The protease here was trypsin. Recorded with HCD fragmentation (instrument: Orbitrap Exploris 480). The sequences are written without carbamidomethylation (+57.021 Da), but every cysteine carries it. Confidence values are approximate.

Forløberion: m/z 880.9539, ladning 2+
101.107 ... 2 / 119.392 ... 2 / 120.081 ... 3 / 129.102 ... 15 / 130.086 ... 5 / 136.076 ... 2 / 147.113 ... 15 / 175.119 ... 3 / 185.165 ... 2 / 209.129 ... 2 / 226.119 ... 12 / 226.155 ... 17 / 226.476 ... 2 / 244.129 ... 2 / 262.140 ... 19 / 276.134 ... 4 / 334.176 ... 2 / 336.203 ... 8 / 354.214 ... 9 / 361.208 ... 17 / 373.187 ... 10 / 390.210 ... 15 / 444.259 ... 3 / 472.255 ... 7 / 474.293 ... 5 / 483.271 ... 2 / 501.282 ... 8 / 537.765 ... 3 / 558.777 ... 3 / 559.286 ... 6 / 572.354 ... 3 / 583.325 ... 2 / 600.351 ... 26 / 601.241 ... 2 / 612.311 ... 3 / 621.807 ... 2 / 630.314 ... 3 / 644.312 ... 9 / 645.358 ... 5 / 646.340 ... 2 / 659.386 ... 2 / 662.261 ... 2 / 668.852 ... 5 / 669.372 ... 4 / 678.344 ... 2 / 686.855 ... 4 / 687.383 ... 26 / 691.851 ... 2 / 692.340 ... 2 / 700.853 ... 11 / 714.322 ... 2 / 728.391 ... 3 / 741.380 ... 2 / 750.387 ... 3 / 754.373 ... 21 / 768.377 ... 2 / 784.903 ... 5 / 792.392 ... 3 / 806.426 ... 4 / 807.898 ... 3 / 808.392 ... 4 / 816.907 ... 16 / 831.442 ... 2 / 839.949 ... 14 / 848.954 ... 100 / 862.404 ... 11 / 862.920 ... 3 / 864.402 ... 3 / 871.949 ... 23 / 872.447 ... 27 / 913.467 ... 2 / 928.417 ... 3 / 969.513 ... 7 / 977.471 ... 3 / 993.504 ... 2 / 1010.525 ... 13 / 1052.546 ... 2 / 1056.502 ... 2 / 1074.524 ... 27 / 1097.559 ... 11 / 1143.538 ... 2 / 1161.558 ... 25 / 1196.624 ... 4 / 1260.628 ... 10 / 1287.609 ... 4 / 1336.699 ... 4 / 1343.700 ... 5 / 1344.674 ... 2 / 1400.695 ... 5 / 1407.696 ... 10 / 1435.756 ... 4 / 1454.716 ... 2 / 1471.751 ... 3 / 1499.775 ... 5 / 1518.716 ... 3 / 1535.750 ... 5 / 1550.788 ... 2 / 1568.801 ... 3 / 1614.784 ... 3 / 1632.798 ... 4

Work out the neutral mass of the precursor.
The calculation (m/z − 1.00728) × 2 returns 1759.893 Da.

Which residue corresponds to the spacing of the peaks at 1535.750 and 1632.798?
They sit 97.048 apart, and that matches proline (P) (residue mass 97.053).

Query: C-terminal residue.
K = lysine.

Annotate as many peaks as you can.
147.113 -> y1 | 262.140 -> y2 | 361.208 -> y3 | 474.293 -> y4 | 645.358 -> y6 | 792.392 -> y7 | 977.471 -> y9 | 1074.524 -> y10 | 537.765 -> y10^2 | 1161.558 -> y11 | 1260.628 -> y12 | 1407.696 -> y13 | 1535.750 -> y14 | 768.377 -> y14^2 | 1632.798 -> y15 | 816.907 -> y15^2 | 226.155 -> b2 | 354.214 -> b3 | 501.282 -> b4 | 600.351 -> b5 | 687.383 -> b6 | 969.513 -> b9 | 558.777 -> b10^2 | 1287.609 -> b12 | 644.312 -> b12^2 | 1400.695 -> b13 | 700.853 -> b13^2 | 1499.775 -> b14 | 750.387 -> b14^2 | 1614.784 -> b15 | 807.898 -> b15^2 | 129.102 -> y1-H2O | 130.086 -> y1-NH3 | 244.129 -> y2-H2O | 728.391 -> y7-CH4SO | 1010.525 -> y10-CH4SO | 1097.559 -> y11-CH4SO | 1143.538 -> y11-H2O | 1196.624 -> y12-CH4SO | 621.807 -> y12-H2O^2 | 1343.700 -> y13-CH4SO | 1471.751 -> y14-CH4SO | 1518.716 -> y14-NH3 | 1568.801 -> y15-CH4SO | 784.903 -> y15-CH4SO^2 | 808.392 -> y15-NH3^2 | 209.129 -> b2-NH3 | 336.203 -> b3-H2O | 483.271 -> b4-H2O | 583.325 -> b5-NH3 | 669.372 -> b6-H2O | 1052.546 -> b10-CH4SO | 1336.699 -> b13-CH4SO | 691.851 -> b13-H2O^2 | 692.340 -> b13-NH3^2 | 741.380 -> b14-H2O^2 | 1550.788 -> b15-CH4SO | 101.107 -> a1 | 572.354 -> a5 | 659.386 -> a6 | 848.954 -> parent-CH4SO^2 | 871.949 -> parent-H2O^2 | 872.447 -> parent-NH3^2 | 226.119 -> int PQ | 276.134 -> int QF | 334.176 -> int FVS | 373.187 -> int PQF | 472.255 -> int PQFV | 559.286 -> int PQFVS | 601.241 -> int PGQM[Oxidation]GN | 120.081 -> imm F

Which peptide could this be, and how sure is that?
- KPQFVSPGQM[Oxidation]GNIVDK, secure, 99%

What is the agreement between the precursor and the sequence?
theoretical_mz=880.9536; error=+0.3 ppm.

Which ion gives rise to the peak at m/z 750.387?
m/z 750.387 = b14^2; the first 14 residues (KPQFVSPGQMGNIV), charge 2+.

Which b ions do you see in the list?
b2, b3, b4, b5, b6, b9, b10, b12, b13, b14 and b15.

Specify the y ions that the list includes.
y1, y2, y3, y4, y6, y7, y9, y10, y11, y12, y13, y14 and y15.